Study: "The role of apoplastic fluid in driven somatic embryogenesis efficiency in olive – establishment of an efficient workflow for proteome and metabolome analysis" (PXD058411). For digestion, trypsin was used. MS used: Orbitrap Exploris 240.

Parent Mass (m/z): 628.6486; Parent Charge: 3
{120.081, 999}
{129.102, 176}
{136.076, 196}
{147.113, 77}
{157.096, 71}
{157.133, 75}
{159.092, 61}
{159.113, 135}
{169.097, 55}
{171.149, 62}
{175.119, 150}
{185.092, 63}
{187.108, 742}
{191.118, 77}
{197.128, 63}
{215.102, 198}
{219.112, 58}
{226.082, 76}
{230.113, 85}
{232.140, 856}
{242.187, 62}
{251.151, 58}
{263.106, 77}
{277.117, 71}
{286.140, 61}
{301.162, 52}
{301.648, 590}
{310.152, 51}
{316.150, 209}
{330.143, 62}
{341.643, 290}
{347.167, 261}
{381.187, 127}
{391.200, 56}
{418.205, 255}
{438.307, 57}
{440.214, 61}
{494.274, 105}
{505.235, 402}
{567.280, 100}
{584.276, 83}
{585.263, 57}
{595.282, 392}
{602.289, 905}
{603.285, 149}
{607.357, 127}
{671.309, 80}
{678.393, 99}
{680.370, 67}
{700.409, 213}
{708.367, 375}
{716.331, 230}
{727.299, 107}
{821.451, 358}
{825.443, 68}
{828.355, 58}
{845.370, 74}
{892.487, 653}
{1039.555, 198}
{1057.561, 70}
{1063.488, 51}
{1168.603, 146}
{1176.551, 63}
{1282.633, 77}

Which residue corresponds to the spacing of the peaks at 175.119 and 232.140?
The spacing of 57.021 matches glycine (G), whose residue mass is 57.021.

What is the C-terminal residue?
Arginine [R].

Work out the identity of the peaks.
175.119 -> y_1, 232.140 -> y_2, 347.167 -> y_3, 418.205 -> y_4, 505.235 -> y_5, 602.289 -> y_6, 301.648 -> y_6(2+), 716.331 -> y_7, 845.370 -> y_8, 1063.488 -> y_10, 215.102 -> b_2, 286.140 -> b_3, 595.282 -> b_6, 708.367 -> b_7, 821.451 -> b_8, 892.487 -> b_9, 1039.555 -> b_10, 1168.603 -> b_11, 1282.633 -> b_12, 330.143 -> y_3-NH3, 584.276 -> y_6-H2O, 585.263 -> y_6-NH3, 828.355 -> y_8-NH3, 440.214 -> b_5-H2O, 187.108 -> a_2, 680.370 -> a_7, 157.096 -> int PS-CO, 185.092 -> int PS, 191.118 -> int AF-CO, 219.112 -> int AF, 251.151 -> int HI, 277.117 -> int FE, 310.152 -> int TAH, 381.187 -> int ATAH, 120.081 -> imm. F

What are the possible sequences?
DVATAHILAFENPSAN(+0.98)GR
ID confidence: 99%

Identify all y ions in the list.
y1, y2, y3, y4, y5, y6, y7, y8 and y10.

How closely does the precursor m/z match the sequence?
The calculated m/z comes out at 628.6464, for an error of +3.5 ppm.

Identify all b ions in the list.
b2, b3, b6, b7, b8, b9, b10, b11 and b12.